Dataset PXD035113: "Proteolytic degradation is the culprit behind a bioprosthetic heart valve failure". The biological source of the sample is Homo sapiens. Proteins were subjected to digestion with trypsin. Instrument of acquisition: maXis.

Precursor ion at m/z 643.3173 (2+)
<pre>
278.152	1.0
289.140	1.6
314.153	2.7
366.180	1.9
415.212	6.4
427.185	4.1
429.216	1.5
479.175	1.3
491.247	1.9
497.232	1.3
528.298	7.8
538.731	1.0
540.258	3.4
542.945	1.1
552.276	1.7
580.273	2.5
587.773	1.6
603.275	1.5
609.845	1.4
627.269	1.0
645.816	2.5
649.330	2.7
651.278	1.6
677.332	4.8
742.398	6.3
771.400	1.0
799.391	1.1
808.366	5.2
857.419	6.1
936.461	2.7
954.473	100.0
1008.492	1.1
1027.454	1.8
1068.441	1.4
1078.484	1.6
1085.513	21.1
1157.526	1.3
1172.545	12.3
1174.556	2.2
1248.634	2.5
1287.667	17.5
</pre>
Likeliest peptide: ISMPDVDLHMK [99%]
Molecular formula: C55H92N14O17S2
Monoisotopic mass: 1284.6206 Da
Error: -0.5 ppm
Bond coverage: 8 of 10
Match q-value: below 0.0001
Protein's organism: Homo sapiens
Measured neutral mass: 1284.620 Da
Stretches of unproven order: V6-D7, M10-K11
Interpreted peaks:
<pre>
278.152	1.0 [y2]
289.140	1.6 [?]
314.153	2.7 [b3-H2O]
366.180	1.9 [int(DLH)]
415.212	6.4 [y3]
427.185	4.1 [int(PDVD)]
429.216	1.5 [b4]
479.175	1.3 [?]
491.247	1.9 [?]
497.232	1.3 [?]
528.298	7.8 [y4]
538.731	1.0 [?]
540.258	3.4 [?]
542.945	1.1 [?]
552.276	1.7 [?]
580.273	2.5 [?]
587.773	1.6 [?]
603.275	1.5 [?]
609.845	1.4 [?]
627.269	1.0 [?]
645.816	2.5 [?]
649.330	2.7 [?]
651.278	1.6 [?]
677.332	4.8 [?]
742.398	6.3 [y6]
771.400	1.0 [?]
799.391	1.1 [?]
808.366	5.2 [?]
857.419	6.1 [y7]
936.461	2.7 [y8-H2O]
954.473	100.0 [y8]
1008.492	1.1 [b9]
1027.454	1.8 [?]
1068.441	1.4 [?]
1078.484	1.6 [?]
1085.513	21.1 [y9]
1157.526	1.3 [?]
1172.545	12.3 [y10]
1174.556	2.2 [?]
1248.634	2.5 [?]
1287.667	17.5 [?]
</pre>